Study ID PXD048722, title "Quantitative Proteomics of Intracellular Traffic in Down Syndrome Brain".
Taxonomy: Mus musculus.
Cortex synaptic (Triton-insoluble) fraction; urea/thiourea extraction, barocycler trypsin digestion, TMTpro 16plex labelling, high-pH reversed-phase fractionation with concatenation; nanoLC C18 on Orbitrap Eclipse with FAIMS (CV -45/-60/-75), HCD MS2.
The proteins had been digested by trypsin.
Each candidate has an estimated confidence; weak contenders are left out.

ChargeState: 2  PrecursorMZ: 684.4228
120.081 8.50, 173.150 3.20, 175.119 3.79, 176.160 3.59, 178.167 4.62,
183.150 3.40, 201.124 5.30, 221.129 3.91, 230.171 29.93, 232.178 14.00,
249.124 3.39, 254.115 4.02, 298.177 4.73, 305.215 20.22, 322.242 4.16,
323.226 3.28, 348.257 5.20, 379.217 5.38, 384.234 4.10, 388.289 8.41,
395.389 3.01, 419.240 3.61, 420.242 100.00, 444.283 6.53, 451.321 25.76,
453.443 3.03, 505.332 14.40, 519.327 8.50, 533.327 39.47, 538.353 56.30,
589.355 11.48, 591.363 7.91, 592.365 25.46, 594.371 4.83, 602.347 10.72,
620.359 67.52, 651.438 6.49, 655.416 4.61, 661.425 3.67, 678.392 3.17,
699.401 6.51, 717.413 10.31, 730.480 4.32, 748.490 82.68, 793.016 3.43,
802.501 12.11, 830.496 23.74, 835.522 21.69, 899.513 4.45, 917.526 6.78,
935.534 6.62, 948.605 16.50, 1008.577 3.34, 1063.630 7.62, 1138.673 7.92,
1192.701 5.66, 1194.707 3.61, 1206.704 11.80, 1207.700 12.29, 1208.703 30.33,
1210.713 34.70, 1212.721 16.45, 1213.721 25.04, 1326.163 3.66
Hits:
#1 [TMTpro]-DLSPISK[TMTpro] [almost certain]
Modifications: a TMTpro tag on the N-terminus and a TMTpro tag on K7 | Monoisotopic mass: 1366.8317 Da | Mass error: -0.5 ppm | Matched intensity: 62% | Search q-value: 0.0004 | From protein: Voltage-dependent calcium channel gamma-3 subunit (Cacng3, Q9JJV5)
Fragment assignments: 201.124 = internal LS | 298.177 = internal LSP | 305.215 = tag ion | 420.242 = b1 | 451.321 = y1 | 505.332 = a2 | 533.327 = b2 | 538.353 = y2 | 592.365 = a3 | 602.347 = b3-H2O | 620.359 = b3 | 651.438 = y3 | 699.401 = b4-H2O | 717.413 = b4 | 730.480 = y4-H2O | 748.490 = y4 | 802.501 = a5 | 830.496 = b5 | 835.522 = y5 | 899.513 = b6-H2O | 917.526 = b6 | 948.605 = y6